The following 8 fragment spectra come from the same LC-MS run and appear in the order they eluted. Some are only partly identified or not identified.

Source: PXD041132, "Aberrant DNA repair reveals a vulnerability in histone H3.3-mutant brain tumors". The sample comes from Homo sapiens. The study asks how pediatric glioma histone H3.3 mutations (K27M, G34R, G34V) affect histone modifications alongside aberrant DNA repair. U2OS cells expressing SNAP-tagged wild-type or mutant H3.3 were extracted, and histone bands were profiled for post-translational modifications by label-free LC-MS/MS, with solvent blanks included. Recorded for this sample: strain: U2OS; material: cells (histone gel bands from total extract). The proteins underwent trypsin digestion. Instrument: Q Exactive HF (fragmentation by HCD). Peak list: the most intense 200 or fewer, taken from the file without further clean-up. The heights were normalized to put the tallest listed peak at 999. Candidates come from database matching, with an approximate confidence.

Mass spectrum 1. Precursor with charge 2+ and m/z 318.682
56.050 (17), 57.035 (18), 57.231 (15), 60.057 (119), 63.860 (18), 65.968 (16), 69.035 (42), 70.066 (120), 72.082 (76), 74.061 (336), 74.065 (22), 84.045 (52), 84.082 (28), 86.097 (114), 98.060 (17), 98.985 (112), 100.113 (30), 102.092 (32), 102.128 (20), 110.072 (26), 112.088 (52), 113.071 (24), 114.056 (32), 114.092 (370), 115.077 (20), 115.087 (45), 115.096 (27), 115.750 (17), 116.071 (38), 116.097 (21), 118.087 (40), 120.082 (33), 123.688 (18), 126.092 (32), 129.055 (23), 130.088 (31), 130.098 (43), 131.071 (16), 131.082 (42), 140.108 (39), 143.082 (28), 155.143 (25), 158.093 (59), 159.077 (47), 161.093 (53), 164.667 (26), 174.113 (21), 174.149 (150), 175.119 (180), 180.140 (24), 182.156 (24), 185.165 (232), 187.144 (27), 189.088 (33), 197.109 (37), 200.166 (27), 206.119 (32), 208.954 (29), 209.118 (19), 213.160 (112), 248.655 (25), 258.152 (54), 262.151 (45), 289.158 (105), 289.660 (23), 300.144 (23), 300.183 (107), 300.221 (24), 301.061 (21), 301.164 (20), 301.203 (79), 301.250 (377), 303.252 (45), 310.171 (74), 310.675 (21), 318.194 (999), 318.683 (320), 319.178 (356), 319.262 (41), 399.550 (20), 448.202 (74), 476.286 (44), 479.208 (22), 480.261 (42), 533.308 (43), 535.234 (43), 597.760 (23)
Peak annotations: none
Proposed sequence: no peptide assigned
Neutral mass: 635.349 Da

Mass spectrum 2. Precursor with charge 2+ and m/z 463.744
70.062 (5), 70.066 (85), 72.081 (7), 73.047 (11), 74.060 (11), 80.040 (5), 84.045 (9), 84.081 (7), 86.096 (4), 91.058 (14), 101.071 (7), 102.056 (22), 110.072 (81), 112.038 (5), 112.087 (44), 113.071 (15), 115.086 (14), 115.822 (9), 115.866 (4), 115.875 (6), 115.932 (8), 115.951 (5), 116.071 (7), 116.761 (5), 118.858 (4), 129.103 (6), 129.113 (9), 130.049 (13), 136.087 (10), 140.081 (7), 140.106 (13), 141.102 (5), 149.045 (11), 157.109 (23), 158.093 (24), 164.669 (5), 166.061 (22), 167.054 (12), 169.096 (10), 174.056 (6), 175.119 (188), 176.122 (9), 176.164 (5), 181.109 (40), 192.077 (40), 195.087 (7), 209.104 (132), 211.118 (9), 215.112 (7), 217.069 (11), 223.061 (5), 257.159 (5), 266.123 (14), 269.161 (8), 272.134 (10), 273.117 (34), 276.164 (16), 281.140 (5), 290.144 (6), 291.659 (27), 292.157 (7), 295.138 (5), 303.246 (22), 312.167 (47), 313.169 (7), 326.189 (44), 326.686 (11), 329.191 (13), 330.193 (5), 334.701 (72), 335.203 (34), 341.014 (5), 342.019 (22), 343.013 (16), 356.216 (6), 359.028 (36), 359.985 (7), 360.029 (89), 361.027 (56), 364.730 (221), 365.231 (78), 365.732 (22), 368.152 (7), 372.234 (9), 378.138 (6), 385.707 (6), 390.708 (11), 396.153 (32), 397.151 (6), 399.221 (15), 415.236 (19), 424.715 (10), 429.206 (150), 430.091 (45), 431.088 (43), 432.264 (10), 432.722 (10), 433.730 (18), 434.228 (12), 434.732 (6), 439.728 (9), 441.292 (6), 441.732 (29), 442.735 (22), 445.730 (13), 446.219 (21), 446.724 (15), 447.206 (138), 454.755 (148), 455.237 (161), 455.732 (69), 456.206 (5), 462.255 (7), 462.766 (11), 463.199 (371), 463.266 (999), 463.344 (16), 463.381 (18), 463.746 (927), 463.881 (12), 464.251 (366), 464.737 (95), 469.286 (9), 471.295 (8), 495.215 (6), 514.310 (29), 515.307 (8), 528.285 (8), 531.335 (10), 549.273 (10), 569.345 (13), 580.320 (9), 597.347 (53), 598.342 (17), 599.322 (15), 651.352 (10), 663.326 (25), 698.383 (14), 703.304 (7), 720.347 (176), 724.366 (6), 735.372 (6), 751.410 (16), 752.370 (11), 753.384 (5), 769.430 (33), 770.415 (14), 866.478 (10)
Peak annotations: 175.12 = y1, 276.16 = y2, 432.26 = y3, 531.34 = y4, 334.70 = y5(2+), 399.22 = y6(2+), 130.05 = b1, 396.15 = b3, 495.22 = b4, 752.37 = b6, 157.11 = y1-H2O, 158.09 = y1-NH3, 415.24 = y3-NH3, 514.31 = y4-NH3, 326.19 = y5-NH3(2+), 390.71 = y6-NH3(2+), 378.14 = b3-H2O, 102.06 = a1, 368.15 = a3, 455.24 = precursor-NH3(2+), 463.75 = precursor(2+), 72.08 = imm V, 74.06 = imm T, 84.05 = imm E-H2O, 110.07 = imm H, 112.09 = imm R-NH3, 129.11 = imm R, 176.12 = y1 M+1, 335.20 = y5(2+) M+1, 464.25 = precursor(2+) M+1
Proposed sequence: (+42.01)-SEHVRTR, 0.99
Mods: acetylation on the N-terminus; Calculated monoisotopic mass: 925.4730 Da; Backbone bonds with an ion: 6 of 6; Neutral mass: 925.473 Da

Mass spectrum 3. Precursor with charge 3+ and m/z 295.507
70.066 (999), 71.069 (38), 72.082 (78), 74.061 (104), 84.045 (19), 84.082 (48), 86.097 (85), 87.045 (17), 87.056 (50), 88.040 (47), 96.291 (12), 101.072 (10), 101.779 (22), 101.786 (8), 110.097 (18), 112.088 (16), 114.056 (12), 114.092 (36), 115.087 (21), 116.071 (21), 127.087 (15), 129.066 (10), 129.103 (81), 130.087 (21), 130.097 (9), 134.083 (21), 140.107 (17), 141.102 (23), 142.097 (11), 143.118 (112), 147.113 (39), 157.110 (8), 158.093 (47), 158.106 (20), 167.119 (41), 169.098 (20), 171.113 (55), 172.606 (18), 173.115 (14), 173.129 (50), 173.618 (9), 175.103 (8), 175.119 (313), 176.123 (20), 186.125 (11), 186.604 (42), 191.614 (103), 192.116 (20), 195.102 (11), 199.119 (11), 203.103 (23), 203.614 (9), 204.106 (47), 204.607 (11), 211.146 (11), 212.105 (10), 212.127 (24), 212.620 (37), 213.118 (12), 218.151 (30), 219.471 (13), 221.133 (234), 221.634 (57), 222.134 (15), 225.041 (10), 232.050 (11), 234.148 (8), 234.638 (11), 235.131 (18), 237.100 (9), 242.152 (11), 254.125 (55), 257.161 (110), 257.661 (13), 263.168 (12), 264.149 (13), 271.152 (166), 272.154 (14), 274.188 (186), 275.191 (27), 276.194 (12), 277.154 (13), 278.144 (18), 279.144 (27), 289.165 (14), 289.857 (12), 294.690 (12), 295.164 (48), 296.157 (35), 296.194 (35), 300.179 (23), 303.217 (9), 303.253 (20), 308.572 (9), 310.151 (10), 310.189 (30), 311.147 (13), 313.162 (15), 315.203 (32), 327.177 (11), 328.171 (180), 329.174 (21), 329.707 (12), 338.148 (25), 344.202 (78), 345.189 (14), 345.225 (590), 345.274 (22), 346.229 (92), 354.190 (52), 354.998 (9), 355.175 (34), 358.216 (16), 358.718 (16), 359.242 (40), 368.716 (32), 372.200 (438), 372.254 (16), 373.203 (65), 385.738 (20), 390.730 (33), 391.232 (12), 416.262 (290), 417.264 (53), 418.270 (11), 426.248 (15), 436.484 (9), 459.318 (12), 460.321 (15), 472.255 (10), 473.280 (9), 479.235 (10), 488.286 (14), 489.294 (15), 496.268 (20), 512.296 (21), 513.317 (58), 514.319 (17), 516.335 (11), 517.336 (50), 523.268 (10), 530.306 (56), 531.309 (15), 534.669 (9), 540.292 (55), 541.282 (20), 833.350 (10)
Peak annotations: 175.12 = y1, 274.19 = y2, 345.23 = y3, 173.12 = y3(2+), 416.26 = y4, 513.32 = y5, 257.16 = y5(2+), 385.74 = y7(2+), 271.15 = b2, 372.20 = b3, 186.60 = b3(2+), 235.13 = b4(2+), 540.29 = b5, 157.11 = y1-H2O, 158.09 = y1-NH3, 254.13 = b2-NH3, 354.19 = b3-H2O, 355.18 = b3-NH3, 523.27 = b5-NH3, 87.06 = a1, 344.20 = a3, 512.30 = a5, 141.10 = PA-CO internal, 143.12 = AV-CO internal, 169.10 = PA internal, 171.11 = AV internal, 242.15 = AAV internal, 426.25 = RTPA internal, 70.07 = imm P, 72.08 = imm V, 74.06 = imm T, 112.09 = imm R-NH3, 71.07 = imm P M+1, 176.12 = y1 M+1, 257.66 = y5(2+) M+1, 272.15 = b2 M+1, 275.19 = y2 M+1, 276.19 = y2 M+2, 346.23 = y3 M+1, 373.20 = b3 M+1, 417.26 = y4 M+1, 418.27 = y4 M+2, 514.32 = y5 M+1
Proposed sequence: NRTPAAVR, 0.99
Mods: none; Calculated monoisotopic mass: 883.4988 Da; Backbone bonds with an ion: 7 of 7; Neutral mass: 883.499 Da

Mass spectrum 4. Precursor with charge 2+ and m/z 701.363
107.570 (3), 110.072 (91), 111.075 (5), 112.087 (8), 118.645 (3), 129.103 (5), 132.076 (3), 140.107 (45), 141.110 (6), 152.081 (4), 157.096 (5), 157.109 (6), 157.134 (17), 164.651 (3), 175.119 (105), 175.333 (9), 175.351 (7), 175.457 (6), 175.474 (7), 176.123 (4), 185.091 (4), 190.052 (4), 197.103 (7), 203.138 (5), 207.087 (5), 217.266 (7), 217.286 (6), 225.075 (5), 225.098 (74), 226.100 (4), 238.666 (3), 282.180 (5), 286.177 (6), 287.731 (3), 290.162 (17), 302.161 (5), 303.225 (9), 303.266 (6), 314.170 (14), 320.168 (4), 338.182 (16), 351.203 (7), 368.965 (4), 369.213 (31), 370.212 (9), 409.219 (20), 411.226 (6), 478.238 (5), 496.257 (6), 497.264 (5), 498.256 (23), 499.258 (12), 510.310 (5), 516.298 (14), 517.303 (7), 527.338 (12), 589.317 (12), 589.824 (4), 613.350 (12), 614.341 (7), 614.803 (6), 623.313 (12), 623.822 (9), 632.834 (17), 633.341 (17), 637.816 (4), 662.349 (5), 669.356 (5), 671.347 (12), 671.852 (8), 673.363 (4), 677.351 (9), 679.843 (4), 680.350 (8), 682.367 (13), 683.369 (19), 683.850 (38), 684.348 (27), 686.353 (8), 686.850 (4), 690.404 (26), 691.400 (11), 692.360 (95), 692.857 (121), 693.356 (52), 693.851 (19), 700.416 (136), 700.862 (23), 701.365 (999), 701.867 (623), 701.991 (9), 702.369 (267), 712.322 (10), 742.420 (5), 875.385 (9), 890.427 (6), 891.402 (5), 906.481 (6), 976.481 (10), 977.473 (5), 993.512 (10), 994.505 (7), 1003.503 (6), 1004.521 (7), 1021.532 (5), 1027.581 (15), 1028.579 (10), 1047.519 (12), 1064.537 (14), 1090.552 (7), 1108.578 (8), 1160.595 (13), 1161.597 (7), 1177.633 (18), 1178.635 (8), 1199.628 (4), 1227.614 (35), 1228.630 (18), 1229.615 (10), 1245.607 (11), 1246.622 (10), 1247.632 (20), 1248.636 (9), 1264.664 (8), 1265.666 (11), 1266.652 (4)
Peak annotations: 175.12 = y1, 527.34 = y4, 690.40 = y5, 906.48 = y7, 993.51 = y8, 1064.54 = y9, 1177.63 = y10, 589.32 = y10(2+), 1264.66 = y11, 632.83 = y11(2+), 225.10 = b2, 338.18 = b3, 409.22 = b4, 712.32 = b7, 875.39 = b8, 1227.61 = b11, 157.11 = y1-H2O, 510.31 = y4-NH3, 976.48 = y8-NH3, 1047.52 = y9-NH3, 1160.60 = y10-NH3, 1247.63 = y11-NH3, 207.09 = b2-H2O, 320.17 = b3-H2O, 478.24 = b5-H2O, 197.10 = a2, 692.36 = precursor-H2O(2+), 692.86 = precursor-NH3(2+), 701.37 = precursor(2+), 110.07 = imm H, 112.09 = imm R-NH3, 111.08 = imm H M+1, 226.10 = b2 M+1, 589.82 = y10(2+) M+1, 633.34 = y11(2+) M+1, 693.36 = precursor-NH3(2+) M+1, 693.85 = precursor-NH3(2+) M+2, 701.87 = precursor(2+) M+1, 702.37 = precursor(2+) M+2, 1161.60 = y10-NH3 M+1, 1178.64 = y10 M+1, 1248.64 = y11-NH3 M+1, 1265.67 = y11 M+1
Proposed sequence: HSLASSEYPVRR, 0.99
Mods: none; Calculated monoisotopic mass: 1400.7161 Da; Backbone bonds with an ion: 8 of 11; Neutral mass: 1400.711 Da

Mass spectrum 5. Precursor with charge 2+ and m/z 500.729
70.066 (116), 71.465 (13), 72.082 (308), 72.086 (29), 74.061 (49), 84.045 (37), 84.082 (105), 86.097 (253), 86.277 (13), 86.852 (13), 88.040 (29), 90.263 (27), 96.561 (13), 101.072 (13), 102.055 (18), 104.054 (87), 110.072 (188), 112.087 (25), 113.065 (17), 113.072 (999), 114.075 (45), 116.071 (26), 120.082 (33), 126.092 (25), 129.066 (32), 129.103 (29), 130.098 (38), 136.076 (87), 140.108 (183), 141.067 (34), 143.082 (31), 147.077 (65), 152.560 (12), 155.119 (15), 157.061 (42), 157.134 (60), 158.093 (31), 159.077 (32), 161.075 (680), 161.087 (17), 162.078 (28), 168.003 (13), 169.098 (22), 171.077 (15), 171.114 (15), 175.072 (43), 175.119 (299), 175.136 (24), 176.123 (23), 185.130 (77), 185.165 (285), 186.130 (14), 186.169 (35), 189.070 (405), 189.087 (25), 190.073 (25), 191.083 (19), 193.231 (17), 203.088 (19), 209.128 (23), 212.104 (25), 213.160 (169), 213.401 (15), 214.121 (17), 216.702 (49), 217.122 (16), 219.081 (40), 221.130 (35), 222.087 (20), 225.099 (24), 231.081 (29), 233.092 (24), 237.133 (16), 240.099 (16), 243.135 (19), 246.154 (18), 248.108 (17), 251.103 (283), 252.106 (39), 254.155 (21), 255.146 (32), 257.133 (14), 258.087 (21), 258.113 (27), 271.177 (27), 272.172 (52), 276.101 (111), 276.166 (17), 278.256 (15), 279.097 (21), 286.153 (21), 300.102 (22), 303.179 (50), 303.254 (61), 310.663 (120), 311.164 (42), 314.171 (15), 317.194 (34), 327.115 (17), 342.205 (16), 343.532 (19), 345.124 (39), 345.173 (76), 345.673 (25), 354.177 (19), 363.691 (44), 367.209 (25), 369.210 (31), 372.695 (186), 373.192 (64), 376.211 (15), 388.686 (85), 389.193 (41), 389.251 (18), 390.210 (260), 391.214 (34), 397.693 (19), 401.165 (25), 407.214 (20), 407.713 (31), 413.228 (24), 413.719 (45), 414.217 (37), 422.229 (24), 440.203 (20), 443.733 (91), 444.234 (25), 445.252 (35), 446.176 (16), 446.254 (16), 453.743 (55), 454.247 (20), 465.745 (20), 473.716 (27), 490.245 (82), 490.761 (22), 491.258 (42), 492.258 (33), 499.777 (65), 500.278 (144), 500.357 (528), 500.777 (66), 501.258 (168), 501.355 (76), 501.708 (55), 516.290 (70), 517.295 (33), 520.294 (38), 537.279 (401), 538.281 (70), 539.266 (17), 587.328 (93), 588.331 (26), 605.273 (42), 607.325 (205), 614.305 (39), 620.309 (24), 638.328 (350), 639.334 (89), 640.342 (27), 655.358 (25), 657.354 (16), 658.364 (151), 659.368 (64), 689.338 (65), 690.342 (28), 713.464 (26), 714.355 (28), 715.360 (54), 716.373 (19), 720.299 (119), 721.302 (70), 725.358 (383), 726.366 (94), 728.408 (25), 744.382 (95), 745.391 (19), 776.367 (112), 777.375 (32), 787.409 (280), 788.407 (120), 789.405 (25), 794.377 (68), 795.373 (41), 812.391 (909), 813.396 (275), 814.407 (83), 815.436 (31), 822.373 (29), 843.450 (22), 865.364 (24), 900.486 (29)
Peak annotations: 175.12 = y1, 303.18 = y2, 390.21 = y3, 537.28 = y4, 638.33 = y5, 725.36 = y6, 812.39 = y7, 189.07 = b2, 276.10 = b3, 158.09 = y1-NH3, 286.15 = y2-NH3, 310.66 = y5-H2O(2+), 354.18 = y6-H2O(2+), 794.38 = y7-H2O, 397.69 = y7-H2O(2+), 345.12 = b4-H2O, 446.18 = b5-H2O, 161.08 = a2, 248.11 = a3, 74.06 = imm T, 84.05 = imm Q-NH3, 101.07 = imm Q, 104.05 = imm M, 112.09 = imm R-NH3, 120.08 = imm F, 162.08 = a2 M+1, 176.12 = y1 M+1, 190.07 = b2 M+1, 311.16 = y5-H2O(2+) M+1, 391.21 = y3 M+1, 538.28 = y4 M+1, 639.33 = y5 M+1, 640.34 = y5 M+2, 726.37 = y6 M+1, 795.37 = y7-H2O M+1, 813.40 = y7 M+1
Proposed sequence: GMSSTFSQR, 0.99
Mods: none; Calculated monoisotopic mass: 999.4444 Da; Backbone bonds with an ion: 7 of 8; Neutral mass: 999.443 Da
Probably mixed in: VLEAAAQAAR (2+, m/z 500.28): 213.16 = b2, 246.15 = y2, 317.19 = y3, 342.21 = b3, 445.25 = y4, 516.29 = y5, 587.33 = y6, 658.36 = y7, 787.41 = y8, 900.49 = y9

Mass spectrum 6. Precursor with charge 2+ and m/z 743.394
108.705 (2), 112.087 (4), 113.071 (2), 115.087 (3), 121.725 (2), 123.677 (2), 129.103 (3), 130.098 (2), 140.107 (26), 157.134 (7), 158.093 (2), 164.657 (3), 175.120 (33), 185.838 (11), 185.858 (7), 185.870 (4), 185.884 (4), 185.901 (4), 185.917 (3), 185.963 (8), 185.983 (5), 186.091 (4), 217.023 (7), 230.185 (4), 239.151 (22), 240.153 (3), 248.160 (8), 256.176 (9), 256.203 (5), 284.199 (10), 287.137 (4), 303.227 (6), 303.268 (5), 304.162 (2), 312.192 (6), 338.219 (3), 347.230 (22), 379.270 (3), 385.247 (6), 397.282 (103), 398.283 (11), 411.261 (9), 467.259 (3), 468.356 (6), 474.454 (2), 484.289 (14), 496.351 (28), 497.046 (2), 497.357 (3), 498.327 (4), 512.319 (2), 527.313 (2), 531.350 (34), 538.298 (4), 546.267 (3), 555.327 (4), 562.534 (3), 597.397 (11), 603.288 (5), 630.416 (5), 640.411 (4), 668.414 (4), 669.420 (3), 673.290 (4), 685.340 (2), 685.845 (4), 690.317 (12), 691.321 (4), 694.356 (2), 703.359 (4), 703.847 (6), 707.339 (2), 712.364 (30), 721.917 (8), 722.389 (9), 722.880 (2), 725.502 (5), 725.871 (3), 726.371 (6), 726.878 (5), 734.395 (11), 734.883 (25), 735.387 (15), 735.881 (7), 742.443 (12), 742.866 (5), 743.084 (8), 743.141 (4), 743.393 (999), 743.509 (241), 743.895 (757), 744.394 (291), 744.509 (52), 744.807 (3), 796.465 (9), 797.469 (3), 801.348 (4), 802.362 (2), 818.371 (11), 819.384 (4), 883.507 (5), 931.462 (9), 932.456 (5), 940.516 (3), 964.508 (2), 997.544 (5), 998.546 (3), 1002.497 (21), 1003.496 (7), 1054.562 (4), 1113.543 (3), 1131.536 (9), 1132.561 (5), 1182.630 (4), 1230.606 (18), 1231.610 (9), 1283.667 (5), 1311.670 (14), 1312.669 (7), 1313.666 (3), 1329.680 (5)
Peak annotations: 175.12 = y1, 304.16 = y2, 546.27 = y5, 603.29 = y6, 690.32 = y7, 818.37 = y8, 931.46 = y9, 1002.50 = y10, 1131.54 = y11, 1230.61 = y12, 256.18 = b2, 484.29 = b4, 555.33 = b5, 668.41 = b6, 796.47 = b7, 883.51 = b8, 940.52 = b9, 997.54 = b10, 1054.56 = b11, 1182.63 = b12, 1311.67 = b13, 158.09 = y1-NH3, 287.14 = y2-NH3, 673.29 = y7-NH3, 801.35 = y8-NH3, 1113.54 = y11-H2O, 685.34 = y13-NH3(2+), 239.15 = b2-NH3, 338.22 = b3-NH3, 467.26 = b4-NH3, 538.30 = b5-NH3, 640.41 = a6, 1283.67 = a13, 734.40 = precursor-H2O(2+), 734.88 = precursor-NH3(2+), 743.39 = precursor(2+), 112.09 = imm R-NH3, 240.15 = b2-NH3 M+1, 669.42 = b6 M+1, 685.85 = y13-NH3(2+) M+1, 691.32 = y7 M+1, 735.39 = precursor-NH3(2+) M+1, 743.90 = precursor(2+) M+1, 744.39 = precursor(2+) M+2, 797.47 = b7 M+1, 998.55 = b10 M+1, 1003.50 = y10 M+1, 1231.61 = y12 M+1, 1312.67 = b13 M+1, 1313.67 = b13 M+2
Proposed sequence: VRVEALQSGGGQER, 0.99
Mods: none; Calculated monoisotopic mass: 1484.7696 Da; Backbone bonds with an ion: 12 of 13; Neutral mass: 1484.773 Da

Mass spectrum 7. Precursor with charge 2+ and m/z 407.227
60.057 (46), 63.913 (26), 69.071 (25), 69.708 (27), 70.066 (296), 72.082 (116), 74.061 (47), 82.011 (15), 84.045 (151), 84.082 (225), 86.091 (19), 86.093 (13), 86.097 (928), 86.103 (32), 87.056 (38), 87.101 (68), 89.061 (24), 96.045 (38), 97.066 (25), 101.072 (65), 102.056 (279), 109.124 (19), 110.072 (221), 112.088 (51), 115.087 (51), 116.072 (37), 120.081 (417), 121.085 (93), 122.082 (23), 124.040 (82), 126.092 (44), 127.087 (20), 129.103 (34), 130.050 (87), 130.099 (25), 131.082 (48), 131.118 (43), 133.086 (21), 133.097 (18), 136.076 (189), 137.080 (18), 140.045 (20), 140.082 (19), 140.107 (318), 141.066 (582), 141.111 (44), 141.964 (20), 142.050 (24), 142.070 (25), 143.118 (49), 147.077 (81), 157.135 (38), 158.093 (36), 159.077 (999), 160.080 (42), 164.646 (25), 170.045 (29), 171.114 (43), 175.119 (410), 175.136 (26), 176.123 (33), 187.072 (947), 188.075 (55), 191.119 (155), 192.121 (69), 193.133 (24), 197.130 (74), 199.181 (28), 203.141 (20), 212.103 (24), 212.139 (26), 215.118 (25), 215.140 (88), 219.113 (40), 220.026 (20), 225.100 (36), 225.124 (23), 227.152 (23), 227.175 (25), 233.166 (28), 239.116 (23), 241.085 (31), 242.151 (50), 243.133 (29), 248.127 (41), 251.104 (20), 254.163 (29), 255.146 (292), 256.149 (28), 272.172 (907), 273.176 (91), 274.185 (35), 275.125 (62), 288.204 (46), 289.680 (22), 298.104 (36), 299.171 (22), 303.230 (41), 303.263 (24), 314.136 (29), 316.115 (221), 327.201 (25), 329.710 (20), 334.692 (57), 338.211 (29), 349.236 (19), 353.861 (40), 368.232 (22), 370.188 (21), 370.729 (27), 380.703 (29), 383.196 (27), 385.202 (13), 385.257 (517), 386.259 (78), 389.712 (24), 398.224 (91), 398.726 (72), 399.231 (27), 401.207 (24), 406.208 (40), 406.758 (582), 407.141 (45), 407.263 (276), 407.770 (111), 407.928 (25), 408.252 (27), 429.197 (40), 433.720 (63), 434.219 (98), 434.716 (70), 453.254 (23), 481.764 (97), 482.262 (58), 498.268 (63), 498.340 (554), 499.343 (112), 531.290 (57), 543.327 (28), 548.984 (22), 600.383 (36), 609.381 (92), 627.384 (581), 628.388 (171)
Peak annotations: 175.12 = y1, 272.17 = y2, 385.26 = y3, 498.34 = y4, 627.38 = y5, 187.07 = b2, 316.12 = b3, 429.20 = b4, 158.09 = y1-NH3, 254.16 = y2-H2O, 255.15 = y2-NH3, 368.23 = y3-NH3, 298.10 = b3-H2O, 159.08 = a2, 401.21 = a4, 398.22 = precursor-H2O(2+), 199.18 = II-CO internal, 215.14 = EI-CO internal, 225.12 = EI-H2O internal, 227.18 = II internal, 243.13 = EI internal, 70.07 = imm P, 84.05 = imm E-H2O, 86.10 = imm L/I, 102.06 = imm E, 112.09 = imm R-NH3, 87.10 = imm L/I M+1, 160.08 = a2 M+1, 176.12 = y1 M+1, 188.08 = b2 M+1, 256.15 = y2-NH3 M+1, 273.18 = y2 M+1, 386.26 = y3 M+1, 398.73 = precursor-H2O(2+) M+1, 399.23 = precursor-H2O(2+) M+2, 499.34 = y4 M+1, 628.39 = y5 M+1
Proposed sequence: GEEIIPR, 0.35; alternatively GEELLPR, 0.35; alternatively another sequence or form, 0.30
Leucine and isoleucine cannot be told apart here.
Neutral mass: 812.439 Da

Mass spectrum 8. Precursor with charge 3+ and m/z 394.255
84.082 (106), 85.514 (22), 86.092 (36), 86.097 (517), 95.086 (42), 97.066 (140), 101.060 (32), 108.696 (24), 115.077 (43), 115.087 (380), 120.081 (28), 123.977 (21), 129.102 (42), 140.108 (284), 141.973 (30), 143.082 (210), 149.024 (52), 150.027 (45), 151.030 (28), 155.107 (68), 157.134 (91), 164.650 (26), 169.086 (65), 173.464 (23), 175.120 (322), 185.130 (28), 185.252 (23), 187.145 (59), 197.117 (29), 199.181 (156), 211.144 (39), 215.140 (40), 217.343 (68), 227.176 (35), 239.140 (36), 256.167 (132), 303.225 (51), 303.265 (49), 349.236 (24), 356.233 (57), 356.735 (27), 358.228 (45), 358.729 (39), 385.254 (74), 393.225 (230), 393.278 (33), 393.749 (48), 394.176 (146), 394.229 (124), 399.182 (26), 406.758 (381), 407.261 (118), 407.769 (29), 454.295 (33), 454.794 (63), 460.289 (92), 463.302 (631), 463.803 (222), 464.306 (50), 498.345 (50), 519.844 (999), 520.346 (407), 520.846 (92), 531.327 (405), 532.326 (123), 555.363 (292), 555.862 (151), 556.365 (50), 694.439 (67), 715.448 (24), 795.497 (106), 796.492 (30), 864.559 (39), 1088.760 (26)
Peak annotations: 175.12 = y1, 385.25 = y3, 498.35 = y4, 356.23 = y6(2+), 406.76 = y7(2+), 463.30 = y8(2+), 519.84 = y9(2+), 555.36 = y10(2+), 143.08 = b2, 256.17 = b3, 694.44 = y6-NH3, 454.30 = y8-H2O(2+), 454.79 = y8-NH3(2+), 115.09 = a2, 157.13 = AL-CO internal, 185.13 = AL internal, 187.15 = LT-CO internal, 199.18 = LL-CO internal, 211.14 = LP internal, 215.14 = LT internal, 227.18 = LL internal, 86.10 = imm L/I, 356.74 = y6(2+) M+1, 407.26 = y7(2+) M+1, 463.80 = y8(2+) M+1, 464.31 = y8(2+) M+2, 520.35 = y9(2+) M+1, 520.85 = y9(2+) M+2, 555.86 = y10(2+) M+1, 556.37 = y10(2+) M+2
Proposed sequence: AALLTGRLPIR, 0.99
Mods: none; Calculated monoisotopic mass: 1179.7452 Da; Backbone bonds with an ion: 8 of 10; Neutral mass: 1179.743 Da